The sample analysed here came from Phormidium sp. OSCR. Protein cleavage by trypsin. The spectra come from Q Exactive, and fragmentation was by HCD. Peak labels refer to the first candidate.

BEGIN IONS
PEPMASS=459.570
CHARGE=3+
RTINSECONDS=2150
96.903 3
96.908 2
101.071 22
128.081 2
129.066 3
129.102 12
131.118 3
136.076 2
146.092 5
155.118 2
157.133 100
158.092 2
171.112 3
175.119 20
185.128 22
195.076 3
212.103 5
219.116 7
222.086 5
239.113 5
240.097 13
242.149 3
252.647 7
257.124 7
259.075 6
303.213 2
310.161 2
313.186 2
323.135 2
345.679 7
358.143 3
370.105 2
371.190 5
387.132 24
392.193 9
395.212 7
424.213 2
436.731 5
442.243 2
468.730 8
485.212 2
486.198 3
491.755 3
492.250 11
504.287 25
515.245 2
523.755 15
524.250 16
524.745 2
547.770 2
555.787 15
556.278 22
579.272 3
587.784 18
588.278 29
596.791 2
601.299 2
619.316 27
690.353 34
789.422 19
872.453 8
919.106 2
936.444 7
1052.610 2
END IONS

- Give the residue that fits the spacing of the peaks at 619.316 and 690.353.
  The residue mass of alanine (A) is 71.037, which matches the gap of 71.037.

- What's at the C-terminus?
  Arginine (R).

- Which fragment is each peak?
  175.119,y1 +R
303.213,y2 +K
504.287,y4 +SN
252.647,y4 2+
619.316,y5 +D
310.161,y5 2+
690.353,y6 +A
345.679,y6 2+
789.422,y7 +V
395.212,y7 2+
936.444,y8 +M(ox)
468.730,y8 2+
596.791,y10 2+ +QQ
185.128,b2 +AL
313.186,b3 +Q
588.278,b5 +QM(ox)
158.092,y1-NH3
601.299,y5-H2O
872.453,y8-CH4SO
436.731,y8-CH4SO 2+
523.755,y9-H2O 2+
524.250,y9-NH3 2+
587.784,y10-H2O 2+
424.213,b4-NH3
157.133,a2
171.112,int(VA)
242.149,int(LQ)
257.124,int(QQ)
101.071,Q immonium

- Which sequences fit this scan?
  ALQQM(ox)VADSNKR [0.99]

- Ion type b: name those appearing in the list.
  b2, b3 and b5.

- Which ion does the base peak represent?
  The ion a2 accounts for m/z 157.133: the first 2 residues (AL), charge 1+, minus CO.